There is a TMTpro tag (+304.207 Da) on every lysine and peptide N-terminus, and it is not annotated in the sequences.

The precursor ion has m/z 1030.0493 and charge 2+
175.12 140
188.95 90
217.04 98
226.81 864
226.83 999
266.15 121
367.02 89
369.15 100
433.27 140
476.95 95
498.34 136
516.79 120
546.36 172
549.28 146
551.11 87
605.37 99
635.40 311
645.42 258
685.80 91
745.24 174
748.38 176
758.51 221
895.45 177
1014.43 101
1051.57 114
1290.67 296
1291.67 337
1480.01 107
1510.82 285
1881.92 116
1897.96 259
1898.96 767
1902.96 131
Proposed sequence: EDAQFITWEHPLIR [99%]
Modifications: only the fixed ones
Matched intensity: 20%
Bonds covered: 7 of 13
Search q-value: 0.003
Observed mass: 2058.084 Da
Peak labels: 175.12 is y1+; 498.34 is y4+; 635.40 is y5+; 1051.57 is y8+; 1510.82 is y12+; 549.28 is b2+; 748.38 is b4+; 895.45 is b5+

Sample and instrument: The protease used was trypsin. Recorded on Orbitrap Fusion Lumos.